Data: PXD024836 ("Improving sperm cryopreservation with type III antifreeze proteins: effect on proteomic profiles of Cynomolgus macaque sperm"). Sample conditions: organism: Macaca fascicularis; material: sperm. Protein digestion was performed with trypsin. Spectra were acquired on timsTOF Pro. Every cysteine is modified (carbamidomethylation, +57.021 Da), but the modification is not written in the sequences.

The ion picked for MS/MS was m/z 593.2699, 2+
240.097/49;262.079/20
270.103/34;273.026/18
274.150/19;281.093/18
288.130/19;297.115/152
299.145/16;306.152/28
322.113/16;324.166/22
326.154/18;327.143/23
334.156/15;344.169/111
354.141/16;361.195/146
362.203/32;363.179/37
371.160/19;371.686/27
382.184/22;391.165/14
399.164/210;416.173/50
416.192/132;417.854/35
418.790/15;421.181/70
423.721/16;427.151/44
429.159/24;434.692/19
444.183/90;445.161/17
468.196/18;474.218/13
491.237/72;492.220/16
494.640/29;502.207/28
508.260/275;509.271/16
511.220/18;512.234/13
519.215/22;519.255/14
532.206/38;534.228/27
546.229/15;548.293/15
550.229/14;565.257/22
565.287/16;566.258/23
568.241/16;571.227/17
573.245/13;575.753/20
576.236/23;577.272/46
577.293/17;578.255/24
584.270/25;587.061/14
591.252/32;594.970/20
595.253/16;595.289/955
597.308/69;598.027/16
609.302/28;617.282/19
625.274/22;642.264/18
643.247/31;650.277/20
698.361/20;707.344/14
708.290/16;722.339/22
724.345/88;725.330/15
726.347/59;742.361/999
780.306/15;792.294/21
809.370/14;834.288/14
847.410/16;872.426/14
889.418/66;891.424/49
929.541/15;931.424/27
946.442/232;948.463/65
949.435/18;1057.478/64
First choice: (-18.01)-EQGFFSFWR
Match confidence: medium
Observed mass: 1184.525 Da
Peak assignments:
742.36,y5
595.29,y4
508.26,y3
946.44,y7
297.12,b3
361.20,y2
416.19,a4
344.17,y2-NH3
444.18,b4
724.35,y5-H2O
491.24,y3-NH3
421.18,int SFW
889.42,y6
1057.48,y8-NH3
240.10,b2
427.15,b4-NH3
591.25,b5
371.69,y5++
584.27,prec-H2O++
578.26,y4-NH3
577.29,y4-H2O
725.33,y5-NH3
573.25,b5-H2O